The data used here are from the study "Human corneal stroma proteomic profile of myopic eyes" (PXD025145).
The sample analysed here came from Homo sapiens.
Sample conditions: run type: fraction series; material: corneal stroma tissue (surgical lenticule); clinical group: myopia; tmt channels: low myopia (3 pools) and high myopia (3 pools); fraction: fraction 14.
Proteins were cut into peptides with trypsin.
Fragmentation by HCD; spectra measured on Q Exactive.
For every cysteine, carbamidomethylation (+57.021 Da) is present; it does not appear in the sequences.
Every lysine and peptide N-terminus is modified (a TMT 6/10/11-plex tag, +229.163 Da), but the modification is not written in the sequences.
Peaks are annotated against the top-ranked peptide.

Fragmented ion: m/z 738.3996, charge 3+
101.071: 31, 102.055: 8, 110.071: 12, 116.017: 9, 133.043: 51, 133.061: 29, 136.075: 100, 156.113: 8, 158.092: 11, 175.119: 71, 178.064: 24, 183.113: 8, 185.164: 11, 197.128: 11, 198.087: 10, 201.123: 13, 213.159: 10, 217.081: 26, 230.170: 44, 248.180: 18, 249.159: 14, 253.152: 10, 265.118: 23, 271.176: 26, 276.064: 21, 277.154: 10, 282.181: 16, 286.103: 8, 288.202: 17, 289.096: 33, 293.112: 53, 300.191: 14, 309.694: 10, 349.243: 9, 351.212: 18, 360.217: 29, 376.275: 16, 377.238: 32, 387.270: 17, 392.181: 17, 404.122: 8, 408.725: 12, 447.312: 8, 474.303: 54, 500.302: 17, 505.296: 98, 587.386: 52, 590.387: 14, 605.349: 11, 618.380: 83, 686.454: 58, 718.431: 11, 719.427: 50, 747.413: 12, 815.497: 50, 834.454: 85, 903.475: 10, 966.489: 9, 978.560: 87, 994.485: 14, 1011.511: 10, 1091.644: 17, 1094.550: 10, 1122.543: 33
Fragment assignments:
175.119 → y1
288.202 → y2
387.270 → y3
474.303 → y4
587.386 → y5
686.454 → y6
815.497 → y7
978.560 → y8
1091.644 → y9
377.238 → b1
505.296 → b2
618.380 → b3
719.427 → b4
834.454 → b5
994.485 → b6
1122.543 → b7
158.092 → y1-NH3
271.176 → y2-NH3
349.243 → a1
590.387 → a3
966.489 → a6
1094.550 → a7
183.113 → int(LS-H2O)
185.164 → int(VL-CO)
201.123 → int(LS)
213.159 → int(VL)
217.081 → int(TD)
249.159 → int(IY-CO)
265.118 → int(YE-CO)
276.064 → int(DC)
277.154 → int(IY)
282.181 → int(VLS-H2O)
289.096 → int(CQ)
293.112 → int(YE)
300.191 → int(VLS)
392.181 → int(YEV)
404.122 → int(DCQ)
101.071 → immonium Q
102.055 → immonium E
133.043 → immonium C(cam)
136.075 → immonium Y
230.170 → intact tag
Best candidate: FQLTDCQIYEVLSVIR [99%]
Chemical formula: C97[13C]4H162N23[15N]O29S | Precursor error: +0.2 ppm | Explained intensity: 82% | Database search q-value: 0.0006 | Neutral mass: 2212.177 Da | Stretches of unproven order: none